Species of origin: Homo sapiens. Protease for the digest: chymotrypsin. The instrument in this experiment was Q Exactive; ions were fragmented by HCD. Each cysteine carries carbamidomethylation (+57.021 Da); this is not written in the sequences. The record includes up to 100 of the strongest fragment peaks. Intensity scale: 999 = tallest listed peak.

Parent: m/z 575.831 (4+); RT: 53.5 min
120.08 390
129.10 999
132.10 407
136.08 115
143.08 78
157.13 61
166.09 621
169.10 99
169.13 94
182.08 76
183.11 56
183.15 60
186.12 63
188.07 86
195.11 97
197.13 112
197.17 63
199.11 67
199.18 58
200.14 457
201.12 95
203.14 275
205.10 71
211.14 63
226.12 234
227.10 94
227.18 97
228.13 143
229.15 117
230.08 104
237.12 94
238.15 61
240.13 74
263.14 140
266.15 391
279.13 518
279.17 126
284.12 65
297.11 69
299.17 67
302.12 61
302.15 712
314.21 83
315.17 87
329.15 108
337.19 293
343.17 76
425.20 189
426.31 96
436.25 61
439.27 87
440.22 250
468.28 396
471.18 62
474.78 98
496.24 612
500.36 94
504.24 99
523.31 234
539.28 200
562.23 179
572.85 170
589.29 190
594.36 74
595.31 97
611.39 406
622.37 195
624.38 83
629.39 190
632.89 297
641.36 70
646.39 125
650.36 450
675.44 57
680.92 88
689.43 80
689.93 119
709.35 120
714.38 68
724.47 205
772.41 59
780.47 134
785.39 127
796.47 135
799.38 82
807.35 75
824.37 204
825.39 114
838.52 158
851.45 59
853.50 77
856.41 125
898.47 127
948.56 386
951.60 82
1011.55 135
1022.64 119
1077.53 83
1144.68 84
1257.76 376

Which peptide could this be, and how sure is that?
KLALGQINIAKNLVDNVAKDY
Match confidence: firm
Alternatives: none close

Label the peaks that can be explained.
Imm-Y at 136.08 | y1 at 182.08 | y2 at 297.11 | internal LGQ at 299.17 | internal AKD at 315.17 | internal VDN at 329.15 | y3 at 425.20 | b4 at 426.31 | y4 at 496.24 | b6-NH3 at 594.36 | y5 at 595.31 | b6 at 611.39 | b12-NH3²⁺ at 624.38 | b12²⁺ at 632.89 | b13-NH3²⁺ at 680.92 | b13²⁺ at 689.43 | b13²⁺ M+1 at 689.93 | y6 at 709.35 | b7 at 724.47 | b15²⁺ at 796.47 | y7-NH3 at 807.35 | y7 at 824.37 | b8 at 838.52 | b16²⁺ at 853.50 | b9 at 951.60 | b10 at 1022.64

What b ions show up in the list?
b4, b6, b7, b8, b9, b10, b12, b13, b15 and b16.